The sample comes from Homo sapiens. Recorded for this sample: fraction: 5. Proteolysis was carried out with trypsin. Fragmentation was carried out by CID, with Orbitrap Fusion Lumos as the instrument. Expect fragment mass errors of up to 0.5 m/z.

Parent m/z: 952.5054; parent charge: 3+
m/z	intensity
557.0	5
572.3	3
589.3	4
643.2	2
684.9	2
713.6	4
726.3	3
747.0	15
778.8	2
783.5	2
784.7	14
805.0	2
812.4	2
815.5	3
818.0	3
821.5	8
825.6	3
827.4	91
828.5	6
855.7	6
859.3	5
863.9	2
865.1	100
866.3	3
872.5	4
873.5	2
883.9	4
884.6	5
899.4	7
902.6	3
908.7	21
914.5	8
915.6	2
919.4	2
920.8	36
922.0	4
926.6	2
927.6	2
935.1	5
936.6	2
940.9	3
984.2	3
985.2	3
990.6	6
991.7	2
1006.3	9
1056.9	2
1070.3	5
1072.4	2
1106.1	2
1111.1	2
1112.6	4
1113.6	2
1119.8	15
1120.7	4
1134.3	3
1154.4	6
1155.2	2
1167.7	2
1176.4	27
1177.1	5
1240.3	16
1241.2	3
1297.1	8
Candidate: [+229.1629]-LMDHVGTEPSIK[+229.1629]EDQVIQLMN
Est. probability: 0.99
Also possible: none found
Modifications: a TMT 6/10/11-plex tag on the N-terminus and a TMT 6/10/11-plex tag on K12 | Calculated mass: 2854.4974 Da | Explained intensity: 64% | Cleavages seen: 11 of 20 | Protein match: Dolichyl-diphosphooligosaccharide--protein glycosyltransferase subunit 2 (RPN2, P04844) | Protein positions: 218-238 | Termini: one end was not made by the enzyme | Order not fixed by the main ion series: L1-D3, G6-E8, P9-D14
Marked peaks: b3 = 589.3, b4 = 726.3, b16^3 = 747.0, b17^3 = 784.7, b5 = 825.6, b18^3 or y7-18 = 827.4, b19^3 = 865.1, y13^2 = 872.5, b20^3 = 908.7, b14^2 = 1006.3, b15^2 = 1070.3, b8 = 1112.6, b8 M+1 = 1113.6, b16^2 = 1119.8, y18^2 = 1134.3, b17^2 = 1176.4, b18^2 = 1240.3, b19^2 = 1297.1